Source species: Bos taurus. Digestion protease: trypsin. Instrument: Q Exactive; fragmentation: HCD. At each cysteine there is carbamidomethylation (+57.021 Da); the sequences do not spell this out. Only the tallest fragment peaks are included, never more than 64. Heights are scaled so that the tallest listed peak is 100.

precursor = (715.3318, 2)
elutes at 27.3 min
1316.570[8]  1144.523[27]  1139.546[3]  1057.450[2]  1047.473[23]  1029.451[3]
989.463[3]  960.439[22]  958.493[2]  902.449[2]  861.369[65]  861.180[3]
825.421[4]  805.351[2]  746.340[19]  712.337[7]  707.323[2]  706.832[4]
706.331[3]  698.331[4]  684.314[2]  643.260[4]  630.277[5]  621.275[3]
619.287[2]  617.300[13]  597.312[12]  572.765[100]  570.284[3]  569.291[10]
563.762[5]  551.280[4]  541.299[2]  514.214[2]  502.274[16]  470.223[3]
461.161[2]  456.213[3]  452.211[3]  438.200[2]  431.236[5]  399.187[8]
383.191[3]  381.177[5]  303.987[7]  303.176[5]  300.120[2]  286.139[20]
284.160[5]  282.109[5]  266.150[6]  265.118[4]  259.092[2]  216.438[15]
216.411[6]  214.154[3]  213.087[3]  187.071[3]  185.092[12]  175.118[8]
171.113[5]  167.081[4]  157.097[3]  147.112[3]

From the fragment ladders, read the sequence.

The precursor appears at m/z 715.3318 with charge 2+; its neutral mass is 1428.649 Da.

Reading the y ions from the C-terminus, with water plus a proton (19.018) as the start:
y1 175.118: +156.100 = R
y2 303.176: +128.058 = Q
y3 431.236: +128.060 = Q
y4 502.274: +71.038 = A
y5 617.300: +115.026 = D
y6 746.340: +129.040 = E
y7 861.369: +115.029 = D
y8 960.439: +99.070 = V
y9 1047.473: +87.034 = S
y10 1144.523: +97.050 = P
y12 1316.570: +172.047 = a mass that would fit D + G
Step from the last y ion to MH+: 113.09 = L/I

b ions: N-terminus first, starting mass one proton (1.007):
b2 171.113: +170.106 = a mass that would fit A + V, or G + L/I
b3 286.139: +115.026 = D
b4 383.191: +97.052 = P
b5 470.223: +87.032 = S
b6 569.291: +99.068 = V
b7 684.314: +115.023 = D

Between the cleavages of b 171.113 and y 1316.570, by the precursor mass: 57.02 = G

The matched peptide reads IGDPSVDEDAQQR and has a calculated mass of 1428.648 Da. The masses do not tell L from I, so that choice is not read from the ladders.

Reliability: very high, 99%
Fragment matches: 175.118 (y1); 303.176 (y2); 431.236 (y3); 502.274 (y4); 617.300 (y5); 746.340 (y6); 861.369 (y7); 960.439 (y8); 1047.473 (y9); 1144.523 (y10); 572.765 (y10++); 630.277 (y11++); 1316.570 (y12); 171.113 (b2); 286.139 (b3); 383.191 (b4); 470.223 (b5); 569.291 (b6); 684.314 (b7); 1029.451 (y9-H2O); 563.762 (y10-H2O++); 621.275 (y11-H2O++); 452.211 (b5-H2O); 551.280 (b6-H2O); 541.299 (a6); 706.331 (p-H2O++); 157.097 (internal PS-CO); 167.081 (internal PS-H2O); 185.092 (internal PS); 187.071 (internal DA); 213.087 (internal DP); 266.150 (internal PSV-H2O); 282.109 (internal DPS-H2O); 284.160 (internal PSV); 300.120 (internal DPS); 399.187 (internal DPSV); 643.260 (internal PSVDED); 706.832 (p-H2O++ 13C)